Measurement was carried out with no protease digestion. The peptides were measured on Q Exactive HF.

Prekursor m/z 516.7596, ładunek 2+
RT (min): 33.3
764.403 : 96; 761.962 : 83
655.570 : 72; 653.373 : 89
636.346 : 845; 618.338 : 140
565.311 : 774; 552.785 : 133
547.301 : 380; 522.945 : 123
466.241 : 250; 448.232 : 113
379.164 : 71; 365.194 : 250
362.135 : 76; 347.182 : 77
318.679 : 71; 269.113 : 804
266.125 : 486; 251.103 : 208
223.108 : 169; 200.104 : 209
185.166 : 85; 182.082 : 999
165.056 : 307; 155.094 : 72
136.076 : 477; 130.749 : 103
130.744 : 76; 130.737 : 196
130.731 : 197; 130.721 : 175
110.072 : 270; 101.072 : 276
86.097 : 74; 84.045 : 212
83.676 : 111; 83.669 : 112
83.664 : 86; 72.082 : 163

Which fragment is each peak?
182.082 = y1 | 269.113 = y2 | 266.125 = b2 | 365.194 = b3 | 466.241 = b4 | 565.311 = b5 | 636.346 = b6 | 318.679 = b6^2 | 764.403 = b7 | 251.103 = y2-18 | 379.164 = y3-18 | 347.182 = b3-18 | 448.232 = b4-18 | 547.301 = b5-18 | 618.338 = b6-18 | 200.104 = AQ internal | 72.082 = imm(V) | 84.045 = imm(Q-17) | 101.072 = imm(Q) | 110.072 = imm(H) | 136.076 = imm(Y)

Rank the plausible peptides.
HQVTVAQSY (99%)

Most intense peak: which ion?
That peak, m/z 182.082, is y1: the last residue (Y), charge 1+.

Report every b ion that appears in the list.
b2, b3, b4, b5, b6 and b7.